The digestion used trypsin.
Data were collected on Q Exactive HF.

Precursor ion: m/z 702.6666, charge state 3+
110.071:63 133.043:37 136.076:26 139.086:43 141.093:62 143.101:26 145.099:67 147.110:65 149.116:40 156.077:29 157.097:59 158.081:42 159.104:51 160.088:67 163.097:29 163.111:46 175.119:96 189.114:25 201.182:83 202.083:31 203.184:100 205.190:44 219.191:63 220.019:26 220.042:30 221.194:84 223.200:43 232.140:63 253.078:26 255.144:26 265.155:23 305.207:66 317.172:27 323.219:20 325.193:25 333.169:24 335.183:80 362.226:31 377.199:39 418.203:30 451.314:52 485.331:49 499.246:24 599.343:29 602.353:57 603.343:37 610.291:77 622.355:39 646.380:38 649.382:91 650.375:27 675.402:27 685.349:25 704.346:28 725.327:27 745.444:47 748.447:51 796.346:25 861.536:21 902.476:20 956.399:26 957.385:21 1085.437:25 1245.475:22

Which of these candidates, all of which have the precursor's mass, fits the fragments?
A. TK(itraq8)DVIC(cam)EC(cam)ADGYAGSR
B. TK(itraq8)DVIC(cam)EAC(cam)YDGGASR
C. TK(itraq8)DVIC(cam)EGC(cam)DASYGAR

(A)
Number of matched b and y ions: 12 for A, 9 for B and 8 for C.

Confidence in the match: 0.99
Fragment ions: y1 at 175.119, b3 at 649.382, y6 at 610.291, y3 2+ at 160.088, b4 at 748.447, immonium C(cam) at 133.043, y7 at 725.327, immonium Y at 136.076, y9 at 956.399, b3 2+ at 325.193, y10 at 1085.437, y8 at 796.346, y11 at 1245.475, b5 at 861.536